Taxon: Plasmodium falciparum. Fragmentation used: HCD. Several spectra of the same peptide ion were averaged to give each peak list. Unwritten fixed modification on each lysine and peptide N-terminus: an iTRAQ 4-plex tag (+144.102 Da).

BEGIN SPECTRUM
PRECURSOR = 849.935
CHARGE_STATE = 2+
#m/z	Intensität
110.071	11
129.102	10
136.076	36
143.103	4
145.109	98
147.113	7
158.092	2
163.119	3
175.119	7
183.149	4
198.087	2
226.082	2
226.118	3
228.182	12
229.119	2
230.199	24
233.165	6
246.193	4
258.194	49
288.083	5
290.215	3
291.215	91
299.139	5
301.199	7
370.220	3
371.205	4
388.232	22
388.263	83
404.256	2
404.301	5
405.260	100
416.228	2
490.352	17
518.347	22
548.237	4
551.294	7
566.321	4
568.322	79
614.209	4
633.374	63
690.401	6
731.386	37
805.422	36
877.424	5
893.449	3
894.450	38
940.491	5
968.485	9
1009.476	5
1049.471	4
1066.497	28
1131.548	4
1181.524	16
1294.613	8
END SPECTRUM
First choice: IFIDGDYYYNK [confident]
PTMs: only the fixed ones | Elemental formula: C76[13C]6H115N15[15N]2O22 | Cleavages seen: 10 of 10
Peak annotations:
405.260 b2
145.109 whole tag
291.215 y1
568.322 y3
633.374 b4
258.194 b1
894.450 y5
731.386 y4
136.076 Y immonium
805.422 b6
1066.497 y7
230.199 a1
388.232 y2-NH3
518.347 b3
490.352 a3
1181.524 y8
968.485 b7
1294.613 b9
551.294 y3-NH3
690.401 b5
288.083 int DGD
877.424 y5-NH3
1009.476 y6
940.491 a7
1049.471 y7-NH3
1131.548 b8
229.119 int ID